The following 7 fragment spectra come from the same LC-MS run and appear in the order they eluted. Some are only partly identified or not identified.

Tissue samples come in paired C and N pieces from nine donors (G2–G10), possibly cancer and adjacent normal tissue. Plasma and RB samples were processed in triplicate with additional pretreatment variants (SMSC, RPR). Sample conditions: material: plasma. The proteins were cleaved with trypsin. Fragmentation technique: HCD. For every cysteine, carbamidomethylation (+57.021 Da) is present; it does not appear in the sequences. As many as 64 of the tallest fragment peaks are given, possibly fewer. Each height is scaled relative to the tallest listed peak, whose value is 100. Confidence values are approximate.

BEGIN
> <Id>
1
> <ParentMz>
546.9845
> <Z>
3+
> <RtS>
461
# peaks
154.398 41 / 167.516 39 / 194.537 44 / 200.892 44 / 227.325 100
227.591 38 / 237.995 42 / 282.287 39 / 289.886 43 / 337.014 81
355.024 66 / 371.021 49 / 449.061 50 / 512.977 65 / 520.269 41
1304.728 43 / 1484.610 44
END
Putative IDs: unknown
Neutral mass: 1637.932 Da

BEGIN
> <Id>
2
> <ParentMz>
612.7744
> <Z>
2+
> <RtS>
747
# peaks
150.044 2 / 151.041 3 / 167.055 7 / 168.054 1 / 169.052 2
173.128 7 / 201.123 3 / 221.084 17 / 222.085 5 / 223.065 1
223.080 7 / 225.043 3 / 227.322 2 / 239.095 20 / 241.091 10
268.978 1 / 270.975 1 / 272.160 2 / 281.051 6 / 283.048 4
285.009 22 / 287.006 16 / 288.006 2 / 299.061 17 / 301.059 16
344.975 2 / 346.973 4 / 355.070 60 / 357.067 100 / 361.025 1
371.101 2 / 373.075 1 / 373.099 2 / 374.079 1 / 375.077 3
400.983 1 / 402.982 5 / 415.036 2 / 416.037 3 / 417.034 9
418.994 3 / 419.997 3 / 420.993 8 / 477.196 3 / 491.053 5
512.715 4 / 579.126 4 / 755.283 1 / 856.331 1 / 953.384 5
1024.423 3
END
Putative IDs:
- AVTESSEQDMK (confidence 60%)
Neutral mass: 1223.534 Da
Peak labels: 953.384 -> y(8), 477.196 -> y(8)^2, 272.160 -> b(3)

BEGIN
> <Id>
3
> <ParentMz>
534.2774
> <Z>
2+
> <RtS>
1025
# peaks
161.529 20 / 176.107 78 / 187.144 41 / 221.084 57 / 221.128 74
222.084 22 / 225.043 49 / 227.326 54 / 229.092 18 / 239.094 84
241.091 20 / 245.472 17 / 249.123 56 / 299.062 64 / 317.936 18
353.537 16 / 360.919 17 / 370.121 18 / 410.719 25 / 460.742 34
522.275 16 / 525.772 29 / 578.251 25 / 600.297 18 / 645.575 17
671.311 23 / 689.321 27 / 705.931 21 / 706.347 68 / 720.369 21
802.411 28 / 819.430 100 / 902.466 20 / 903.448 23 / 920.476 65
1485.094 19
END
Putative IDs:
- FTISRDNSK (confidence 85%)
Molecular formula: C45H74N14O16 | Neutral mass: 1066.540 Da | Order not shown by the fragments: S4-D6, N7-K9
Peak labels: 819.430 -> y(7), 221.128 -> a(2), 706.347 -> y(6), 920.476 -> y(8), 249.123 -> b(2), 460.742 -> y(8)^2, 802.411 -> y(7)-17, 689.321 -> y(6)-17, 720.369 -> b(6), 902.466 -> y(8)-18

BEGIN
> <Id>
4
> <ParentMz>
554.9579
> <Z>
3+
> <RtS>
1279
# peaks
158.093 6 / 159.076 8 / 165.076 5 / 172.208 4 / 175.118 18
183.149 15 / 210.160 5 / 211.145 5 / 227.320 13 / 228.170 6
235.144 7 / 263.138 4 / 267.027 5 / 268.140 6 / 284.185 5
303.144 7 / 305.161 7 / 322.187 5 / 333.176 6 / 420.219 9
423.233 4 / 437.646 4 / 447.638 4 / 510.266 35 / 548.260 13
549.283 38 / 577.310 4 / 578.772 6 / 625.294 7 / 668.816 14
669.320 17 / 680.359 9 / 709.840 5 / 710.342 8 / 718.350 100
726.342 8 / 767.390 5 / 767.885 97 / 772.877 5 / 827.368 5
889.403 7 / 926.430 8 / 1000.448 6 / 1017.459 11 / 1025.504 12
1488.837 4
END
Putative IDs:
- KVVYRQYTDSTFR (confidence 99%)
Molecular formula: C75H115N21O22 | Neutral mass: 1661.852 Da | Order not shown by the fragments: Y4-R5
Peak labels: 718.350 -> y(11)^2, 767.885 -> y(12)^2, 549.283 -> prec-17^3, 510.266 -> y(4), 175.118 -> y(1), 669.320 -> y(10)^2 13C, 668.816 -> y(10)^2, 1017.459 -> y(8), 726.342 -> y(6), 710.342 -> y(11)-17^2 13C, 889.403 -> y(7), 625.294 -> y(5), 305.161 -> y(2)-17, 235.144 -> int. VY-28, 228.170 -> b(2), 578.772 -> y(9)-17^2, 158.093 -> y(1)-17, 322.187 -> y(2), 211.145 -> b(2)-17, 709.840 -> y(11)-17^2, 210.160 -> b(2)-18, 577.310 -> b(9)^2, 263.138 -> int. VY, 423.233 -> y(3)

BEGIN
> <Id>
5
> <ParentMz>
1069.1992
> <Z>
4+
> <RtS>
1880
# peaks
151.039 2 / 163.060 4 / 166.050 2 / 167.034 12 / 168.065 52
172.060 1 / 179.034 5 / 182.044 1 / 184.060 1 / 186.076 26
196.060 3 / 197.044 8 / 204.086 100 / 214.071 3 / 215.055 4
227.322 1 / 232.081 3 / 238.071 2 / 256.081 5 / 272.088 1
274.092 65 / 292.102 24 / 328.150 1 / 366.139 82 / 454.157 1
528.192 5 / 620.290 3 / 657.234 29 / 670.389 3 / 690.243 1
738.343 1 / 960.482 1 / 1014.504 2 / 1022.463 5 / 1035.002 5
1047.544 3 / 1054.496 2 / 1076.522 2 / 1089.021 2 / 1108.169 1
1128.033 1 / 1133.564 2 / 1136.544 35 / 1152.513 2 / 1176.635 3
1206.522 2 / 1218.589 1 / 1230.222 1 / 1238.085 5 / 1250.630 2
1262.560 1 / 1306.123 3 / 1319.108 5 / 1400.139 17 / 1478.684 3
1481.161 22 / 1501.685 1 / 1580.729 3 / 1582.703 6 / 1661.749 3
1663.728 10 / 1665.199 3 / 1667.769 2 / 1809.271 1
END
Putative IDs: unidentified
Neutral mass: 4272.768 Da

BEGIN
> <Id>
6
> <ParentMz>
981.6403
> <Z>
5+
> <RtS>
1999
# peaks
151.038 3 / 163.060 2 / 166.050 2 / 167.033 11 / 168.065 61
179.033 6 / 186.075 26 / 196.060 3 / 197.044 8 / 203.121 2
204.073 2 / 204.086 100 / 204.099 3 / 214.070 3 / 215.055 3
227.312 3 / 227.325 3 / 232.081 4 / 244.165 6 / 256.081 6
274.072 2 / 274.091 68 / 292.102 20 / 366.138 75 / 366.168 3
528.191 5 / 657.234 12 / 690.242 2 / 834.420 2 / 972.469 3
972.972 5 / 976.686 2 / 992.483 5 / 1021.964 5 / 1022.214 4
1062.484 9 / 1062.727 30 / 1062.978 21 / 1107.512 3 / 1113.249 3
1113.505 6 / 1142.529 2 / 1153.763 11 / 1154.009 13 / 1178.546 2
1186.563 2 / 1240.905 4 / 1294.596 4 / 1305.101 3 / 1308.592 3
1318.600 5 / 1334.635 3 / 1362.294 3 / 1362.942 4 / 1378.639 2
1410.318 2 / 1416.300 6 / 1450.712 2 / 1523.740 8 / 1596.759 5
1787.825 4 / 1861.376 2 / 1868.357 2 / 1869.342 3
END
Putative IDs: not identified
Neutral mass: 4903.165 Da

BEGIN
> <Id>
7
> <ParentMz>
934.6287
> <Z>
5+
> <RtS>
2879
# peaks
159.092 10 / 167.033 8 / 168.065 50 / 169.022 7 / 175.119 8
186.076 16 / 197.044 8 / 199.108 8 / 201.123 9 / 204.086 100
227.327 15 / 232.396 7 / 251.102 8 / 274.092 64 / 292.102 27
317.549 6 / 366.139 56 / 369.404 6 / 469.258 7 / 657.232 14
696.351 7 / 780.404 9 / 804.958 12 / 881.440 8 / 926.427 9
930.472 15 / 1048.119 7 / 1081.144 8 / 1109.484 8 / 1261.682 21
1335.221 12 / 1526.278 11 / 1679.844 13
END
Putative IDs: no peptide assigned
Neutral mass: 4668.107 Da